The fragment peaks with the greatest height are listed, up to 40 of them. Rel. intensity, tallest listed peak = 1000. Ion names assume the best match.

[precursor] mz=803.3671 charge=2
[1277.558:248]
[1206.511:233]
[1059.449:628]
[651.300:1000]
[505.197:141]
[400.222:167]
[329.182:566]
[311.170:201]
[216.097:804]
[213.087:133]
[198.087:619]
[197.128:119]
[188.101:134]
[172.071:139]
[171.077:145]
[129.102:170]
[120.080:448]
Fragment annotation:
651.300  y5
1059.449  y8 +YNM
1206.511  y9 +F
1277.558  y10 +A
216.097  b2 +NT
329.182  b3 +I
400.222  b4 +A
129.102  y1-H2O
198.087  b2-H2O
311.170  b3-H2O
188.101  a2
213.087  internal PD
505.197  internal PDYE
120.080  imm F
Candidate sequences:
1. NTIAFYNMPDYEK [0.90]
Mods: none
Calculated monoisotopic mass: 1604.7181 Da
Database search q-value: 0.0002
Neutral mass: 1604.720 Da
Stretches of unproven order: N1-T2, Y6-M8, P9-K13

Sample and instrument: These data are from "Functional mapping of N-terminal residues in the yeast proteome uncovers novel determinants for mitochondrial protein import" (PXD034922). Sample: Saccharomyces cerevisiae. Cleaved with trypsin. Spectra from Q Exactive, fragmentation method HCD.